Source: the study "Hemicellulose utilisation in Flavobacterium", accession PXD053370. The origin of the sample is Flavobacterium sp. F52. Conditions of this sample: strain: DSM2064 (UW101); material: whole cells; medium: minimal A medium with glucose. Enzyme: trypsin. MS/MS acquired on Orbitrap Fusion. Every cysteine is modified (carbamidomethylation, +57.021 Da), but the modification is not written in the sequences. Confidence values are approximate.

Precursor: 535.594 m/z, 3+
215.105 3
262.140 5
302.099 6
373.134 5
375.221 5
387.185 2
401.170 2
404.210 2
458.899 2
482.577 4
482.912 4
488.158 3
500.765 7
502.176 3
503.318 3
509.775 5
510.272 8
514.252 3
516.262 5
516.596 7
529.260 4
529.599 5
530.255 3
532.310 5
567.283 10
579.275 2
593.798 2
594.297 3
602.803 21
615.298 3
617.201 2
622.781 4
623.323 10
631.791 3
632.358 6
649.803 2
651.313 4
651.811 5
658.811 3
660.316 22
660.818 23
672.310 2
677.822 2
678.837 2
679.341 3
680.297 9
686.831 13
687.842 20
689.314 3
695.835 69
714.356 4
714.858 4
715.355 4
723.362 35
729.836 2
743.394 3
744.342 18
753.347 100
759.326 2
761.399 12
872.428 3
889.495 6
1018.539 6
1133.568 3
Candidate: VDADADEKEEKLDK
Confidence in the match: 99%
Mods: none
Molecular formula: C66H109N17O29
Theoretical neutral mass: 1603.7577 Da
Explained intensity: 68%
Backbone bonds with an ion: 13 of 13
Neutral mass: 1603.760 Da
Order taken from the database: none
Identified fragments:
215.105 3 b2
262.140 5 y2
302.099 6 DAD internal
373.134 5 DADA internal
375.221 5 y3
387.185 2 EKE internal
401.170 2 b4
404.210 2 unknown
458.899 2 unknown
482.577 4 unknown
482.912 4 unknown
488.158 3 unknown
500.765 7 y8-H2O++
502.176 3 unknown
503.318 3 y4
509.775 5 y8++
510.272 8 unknown
514.252 3 unknown
516.262 5 unknown
516.596 7 unknown
529.260 4 unknown
529.599 5 unknown
530.255 3 unknown
532.310 5 unknown
567.283 10 y9++
579.275 2 unknown
593.798 2 y10-H2O++
594.297 3 y10-NH3++
602.803 21 y10++
615.298 3 unknown
617.201 2 unknown
622.781 4 unknown
623.323 10 unknown
631.791 3 unknown
632.358 6 y5
649.803 2 unknown
651.313 4 y11-H2O++
651.811 5 y11-NH3++
658.811 3 unknown
660.316 22 y11++
660.818 23 y11++ 13C
672.310 2 b12++
677.822 2 unknown
678.837 2 unknown
679.341 3 unknown
680.297 9 unknown
686.831 13 y12-H2O++
687.842 20 unknown
689.314 3 unknown
695.835 69 y12++
714.356 4 unknown
714.858 4 unknown
715.355 4 unknown
723.362 35 unknown
729.836 2 b13++
743.394 3 y6-H2O
744.342 18 y13-H2O++
753.347 100 y13++
759.326 2 unknown
761.399 12 y6
872.428 3 unknown
889.495 6 y7
1018.539 6 y8
1133.568 3 y9